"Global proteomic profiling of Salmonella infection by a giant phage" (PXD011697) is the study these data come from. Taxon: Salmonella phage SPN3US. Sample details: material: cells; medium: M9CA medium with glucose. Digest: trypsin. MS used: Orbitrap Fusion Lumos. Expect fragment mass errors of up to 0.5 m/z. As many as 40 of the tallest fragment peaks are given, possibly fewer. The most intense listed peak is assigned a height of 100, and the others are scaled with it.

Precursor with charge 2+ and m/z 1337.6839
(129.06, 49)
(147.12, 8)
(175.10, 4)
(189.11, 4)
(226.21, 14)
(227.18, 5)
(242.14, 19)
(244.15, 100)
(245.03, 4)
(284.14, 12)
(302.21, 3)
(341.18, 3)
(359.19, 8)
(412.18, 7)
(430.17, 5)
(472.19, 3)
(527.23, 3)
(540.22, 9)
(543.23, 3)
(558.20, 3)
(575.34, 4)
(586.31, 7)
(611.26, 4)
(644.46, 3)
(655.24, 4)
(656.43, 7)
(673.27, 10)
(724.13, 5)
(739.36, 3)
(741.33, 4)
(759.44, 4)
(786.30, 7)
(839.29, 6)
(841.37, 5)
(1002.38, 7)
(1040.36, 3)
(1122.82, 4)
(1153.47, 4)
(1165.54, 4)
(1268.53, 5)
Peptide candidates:
* STLKPEGQQALDQLYSQ(deam)LSNLDPK (high, 95%)
Formula: C116H188N30O42
Share of listed intensity explained: 77%
Backbone bonds with an ion: 18 of 23
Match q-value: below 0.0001
Measured neutral mass: 2673.353 Da
Order not shown by the fragments: S1-T2, G7-Q8, Q9-A10, Q13-L14, S16-Q17
Explained peaks:
(129.06, 49) = y1-18
(147.12, 8) = y1
(175.10, 4) = n/a
(189.11, 4) = b2
(226.21, 14) = y2-18
(227.18, 5) = n/a
(242.14, 19) = n/a
(244.15, 100) = y2
(245.03, 4) = n/a
(284.14, 12) = b3-18
(302.21, 3) = b3
(341.18, 3) = y3-18
(359.19, 8) = y3
(412.18, 7) = b4-18
(430.17, 5) = b4
(472.19, 3) = y4
(527.23, 3) = b5
(540.22, 9) = n/a
(543.23, 3) = n/a
(558.20, 3) = n/a
(575.34, 4) = n/a
(586.31, 7) = y5
(611.26, 4) = n/a
(644.46, 3) = n/a
(655.24, 4) = y6-18
(656.43, 7) = b6
(673.27, 10) = y6
(724.13, 5) = n/a
(739.36, 3) = n/a
(741.33, 4) = n/a
(759.44, 4) = n/a
(786.30, 7) = y7
(839.29, 6) = n/a
(841.37, 5) = b8
(1002.38, 7) = y9
(1040.36, 3) = b10
(1122.82, 4) = n/a
(1153.47, 4) = b11
(1165.54, 4) = y10
(1268.53, 5) = b12